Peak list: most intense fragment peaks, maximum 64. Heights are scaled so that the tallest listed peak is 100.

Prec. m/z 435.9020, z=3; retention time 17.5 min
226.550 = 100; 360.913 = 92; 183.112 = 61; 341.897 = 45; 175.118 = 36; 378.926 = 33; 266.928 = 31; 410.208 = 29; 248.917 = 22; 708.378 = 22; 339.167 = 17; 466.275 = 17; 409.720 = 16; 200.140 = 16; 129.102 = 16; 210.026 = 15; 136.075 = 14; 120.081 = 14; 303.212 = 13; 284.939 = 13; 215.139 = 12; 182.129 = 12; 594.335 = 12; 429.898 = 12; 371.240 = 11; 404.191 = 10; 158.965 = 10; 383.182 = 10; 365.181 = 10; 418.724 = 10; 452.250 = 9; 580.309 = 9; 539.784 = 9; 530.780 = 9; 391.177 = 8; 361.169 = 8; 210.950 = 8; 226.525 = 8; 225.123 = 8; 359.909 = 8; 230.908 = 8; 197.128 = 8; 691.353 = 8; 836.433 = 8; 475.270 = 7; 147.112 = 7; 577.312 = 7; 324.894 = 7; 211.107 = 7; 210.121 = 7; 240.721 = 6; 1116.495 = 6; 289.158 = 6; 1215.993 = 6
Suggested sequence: QVELQNQYKR
Assignment confidence: 0.99
Mods: none | Calculated mass: 1304.6837 Da | Precursor error: +0.4 ppm | Share of listed intensity explained: 31% | Bond coverage: 8 of 9 | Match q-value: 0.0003
Fragment assignments:
  136.075 Imm-Y
  175.118 y1
  200.140 a2
  210.121 b2-18
  211.107 b2-17
  289.158 y4-17^2+
  303.212 y2
  339.167 b3-18
  410.208 y6-17^2+
  418.724 y6^2+
  429.898 parent-18^3+
  452.250 b4-18
  466.275 y3
  475.270 y7^2+
  530.780 y8-18^2+
  539.784 y8^2+
  577.312 y4-17
  580.309 b5-18
  594.335 y4
  691.353 y5-17
  708.378 y5
  836.433 y6

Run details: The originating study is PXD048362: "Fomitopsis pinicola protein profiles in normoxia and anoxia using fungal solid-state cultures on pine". Source species: Fomitopsis pinicola. The digest was prepared with trypsin. For these measurements the instrument was Orbitrap Exploris 480.